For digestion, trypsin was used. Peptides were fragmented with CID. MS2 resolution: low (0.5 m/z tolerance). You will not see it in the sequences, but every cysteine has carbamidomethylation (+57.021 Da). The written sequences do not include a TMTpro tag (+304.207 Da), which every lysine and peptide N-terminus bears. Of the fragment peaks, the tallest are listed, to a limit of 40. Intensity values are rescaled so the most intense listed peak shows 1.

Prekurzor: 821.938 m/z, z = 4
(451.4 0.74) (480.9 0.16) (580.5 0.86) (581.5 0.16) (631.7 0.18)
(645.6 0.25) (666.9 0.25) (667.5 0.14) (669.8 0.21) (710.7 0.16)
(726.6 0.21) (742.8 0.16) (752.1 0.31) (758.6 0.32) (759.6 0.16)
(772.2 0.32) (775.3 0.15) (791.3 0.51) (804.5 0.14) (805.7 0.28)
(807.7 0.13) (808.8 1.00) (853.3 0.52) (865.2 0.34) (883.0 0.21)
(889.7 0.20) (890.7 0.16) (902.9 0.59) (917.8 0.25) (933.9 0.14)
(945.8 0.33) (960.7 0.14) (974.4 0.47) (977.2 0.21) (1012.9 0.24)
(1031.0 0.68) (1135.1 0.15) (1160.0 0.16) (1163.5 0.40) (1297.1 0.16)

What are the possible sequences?
NILIMAGDEASTIAEIIEECGGLEK
Confidence: 0.99

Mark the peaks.
mz,ion
451.4,y1
580.5,y2
807.7,y5
726.6,y10++
791.3,y11++
883.0,y13++
933.9,y14++
977.2,y15++
1012.9,y16++
1163.5,y19++
645.6,b3
758.6,b4
889.7,b5
960.7,b6
480.9,b6++
710.7,b11++
853.3,b14++
917.8,b15++
974.4,b16++
1031.0,b17++
1160.0,b19++
1297.1,b22++
752.1,b12-H2O++
808.8,b13-H2O++
581.5,y2 13C
759.6,b4 13C

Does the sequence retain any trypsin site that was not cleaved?
Missed sites: 0.

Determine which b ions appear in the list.
b3, b4, b5, b6, b11, b14, b15, b16, b17, b19 and b22.

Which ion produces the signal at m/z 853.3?
The ion at m/z 853.3 is b14++, corresponding to the first 14 residues (NILIMAGDEASTIA), charge 2+.